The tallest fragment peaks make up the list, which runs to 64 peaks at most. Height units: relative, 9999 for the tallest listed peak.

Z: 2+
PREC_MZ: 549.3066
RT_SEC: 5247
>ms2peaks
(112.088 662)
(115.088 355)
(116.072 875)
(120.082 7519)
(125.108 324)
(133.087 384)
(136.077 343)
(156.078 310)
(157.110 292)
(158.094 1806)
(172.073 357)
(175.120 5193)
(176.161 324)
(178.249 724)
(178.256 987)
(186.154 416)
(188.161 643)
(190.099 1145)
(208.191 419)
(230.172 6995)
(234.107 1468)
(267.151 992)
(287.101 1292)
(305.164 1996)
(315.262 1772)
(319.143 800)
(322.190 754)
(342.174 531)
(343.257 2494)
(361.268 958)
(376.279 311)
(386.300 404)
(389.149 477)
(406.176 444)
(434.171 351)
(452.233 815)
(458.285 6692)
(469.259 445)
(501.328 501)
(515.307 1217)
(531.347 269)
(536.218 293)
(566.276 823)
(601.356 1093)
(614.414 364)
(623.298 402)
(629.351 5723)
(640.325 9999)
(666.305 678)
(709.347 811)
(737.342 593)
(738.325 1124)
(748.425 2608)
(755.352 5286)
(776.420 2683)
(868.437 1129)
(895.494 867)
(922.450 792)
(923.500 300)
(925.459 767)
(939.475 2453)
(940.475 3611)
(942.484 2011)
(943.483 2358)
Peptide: (+229.16)-IN(+0.98)GNFFR (0.99)
Modifications: a TMT 6/10/11-plex tag on the N-terminus and deamidation on N2
Explained intensity: 70%
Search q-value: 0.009
Protein's organism: Desulfitobacterium hafniense
Precursor neutral mass: 1096.599 Da
Interpreted peaks: 112.088 -> imm R-NH3; 120.082 -> imm F; 157.110 -> y1-H2O; 158.094 -> y1-NH3; 172.073 -> int(GN); 175.120 -> y1; 230.172 -> intact tag; 287.101 -> int(N(+0.98)GN); 305.164 -> y2-NH3; 315.262 -> a1; 319.143 -> int(GNF); 322.190 -> y2; 343.257 -> b1; 434.171 -> int(N(+0.98)GNF); 452.233 -> y3-NH3; 458.285 -> b2; 469.259 -> y3; 515.307 -> b3; 566.276 -> y4-NH3; 601.356 -> a4; 623.298 -> y5-NH3; 629.351 -> b4; 640.325 -> y5; 738.325 -> y6-NH3; 748.425 -> a5; 755.352 -> y6; 776.420 -> b5

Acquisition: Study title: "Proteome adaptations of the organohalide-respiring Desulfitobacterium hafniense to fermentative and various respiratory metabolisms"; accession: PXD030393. The material is from Desulfitobacterium hafniense DCB-2. Experimental condition: strain: DCB-2; material: cells; extract: OFF-Gel peptide fraction; fraction: 08. The digesting enzyme was trypsin. Measured on Orbitrap Fusion Lumos (HCD).